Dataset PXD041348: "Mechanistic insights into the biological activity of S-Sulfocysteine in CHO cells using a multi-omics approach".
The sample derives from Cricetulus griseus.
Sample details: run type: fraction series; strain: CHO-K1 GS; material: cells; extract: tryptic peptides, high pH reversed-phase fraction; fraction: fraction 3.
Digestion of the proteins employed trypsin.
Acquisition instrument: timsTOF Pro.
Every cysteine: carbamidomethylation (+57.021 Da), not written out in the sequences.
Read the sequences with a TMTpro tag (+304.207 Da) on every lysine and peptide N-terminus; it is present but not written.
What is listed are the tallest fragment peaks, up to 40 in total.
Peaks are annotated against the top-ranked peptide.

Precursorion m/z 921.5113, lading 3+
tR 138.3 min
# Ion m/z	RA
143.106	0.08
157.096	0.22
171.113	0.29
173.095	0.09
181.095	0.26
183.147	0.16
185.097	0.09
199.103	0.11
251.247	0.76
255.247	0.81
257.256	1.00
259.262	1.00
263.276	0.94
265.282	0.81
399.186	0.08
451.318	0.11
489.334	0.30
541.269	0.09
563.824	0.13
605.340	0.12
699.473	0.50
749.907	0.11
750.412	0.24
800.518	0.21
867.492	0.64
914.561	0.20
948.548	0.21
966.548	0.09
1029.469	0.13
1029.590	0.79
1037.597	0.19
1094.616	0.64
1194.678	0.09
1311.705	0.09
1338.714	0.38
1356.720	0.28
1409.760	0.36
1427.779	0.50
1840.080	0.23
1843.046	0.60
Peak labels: y1 +K (451.318), y5 (867.492), y6 +V (966.548), y7 +A (1037.597), y8 +G (1094.616), b2 +LA (489.334), b4 +PI (699.473), b5 +T (800.518), b6 +N (914.561), b7 +D (1029.590), b10 +PTE (1356.720), b11 +A (1427.779), y6-H2O (948.548), b10-H2O (1338.714), b11-H2O (1409.760), internal-PTEA (399.186)
First choice: LAPITNDPTEAAAVGAVEAS[Dehydrated]FK
Chance of being right: 0.55
Runners-up: LAPITNDPTEAAAVGAVE[Dehydrated]ASFK (0.30)